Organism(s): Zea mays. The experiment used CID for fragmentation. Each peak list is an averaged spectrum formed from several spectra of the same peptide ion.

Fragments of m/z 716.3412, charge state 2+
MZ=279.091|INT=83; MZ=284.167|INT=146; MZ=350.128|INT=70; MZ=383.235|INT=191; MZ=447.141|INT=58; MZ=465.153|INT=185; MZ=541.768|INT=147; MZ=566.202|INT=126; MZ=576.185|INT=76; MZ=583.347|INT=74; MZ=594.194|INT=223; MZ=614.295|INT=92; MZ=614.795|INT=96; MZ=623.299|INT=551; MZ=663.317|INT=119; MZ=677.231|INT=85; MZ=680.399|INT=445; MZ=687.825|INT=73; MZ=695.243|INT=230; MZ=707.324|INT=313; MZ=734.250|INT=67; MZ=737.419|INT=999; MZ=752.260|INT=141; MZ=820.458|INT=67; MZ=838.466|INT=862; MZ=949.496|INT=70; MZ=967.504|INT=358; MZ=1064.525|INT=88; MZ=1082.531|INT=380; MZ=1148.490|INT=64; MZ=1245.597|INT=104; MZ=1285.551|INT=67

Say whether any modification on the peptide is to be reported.
No, there is none to report.

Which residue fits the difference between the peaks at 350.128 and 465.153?
Observed difference: 115.025. Matching residue: aspartate (D). Residue mass: 115.027.

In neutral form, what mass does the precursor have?
1430.668 Da, from (m/z − 1.00728) × 2.

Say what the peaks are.
279.091 int. YD | 284.167 y_2 | 350.128 b_3 | 383.235 y_3 | 447.141 b_4-H2O | 465.153 b_4 | 541.768 y_10++ | 566.202 a_5 | 576.185 b_5-H2O | 583.347 y_5 | 594.194 b_5 | 614.295 y_11-H2O++ | 614.795 y_11-NH3++ | 623.299 y_11++ | 677.231 b_6-H2O | 680.399 y_6 | 687.825 y_12++ | 695.243 b_6 | 707.324 precursor-H2O++ | 734.250 b_7-H2O | 737.419 y_7 | 752.260 b_7 | 820.458 y_8-H2O | 838.466 y_8 | 949.496 y_9-H2O | 967.504 y_9 | 1064.525 y_10-H2O | 1082.531 y_10 | 1148.490 b_11 | 1245.597 y_11 | 1285.551 b_12

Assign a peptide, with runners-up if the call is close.
GEYDETGPSIVHK
How sure: 99%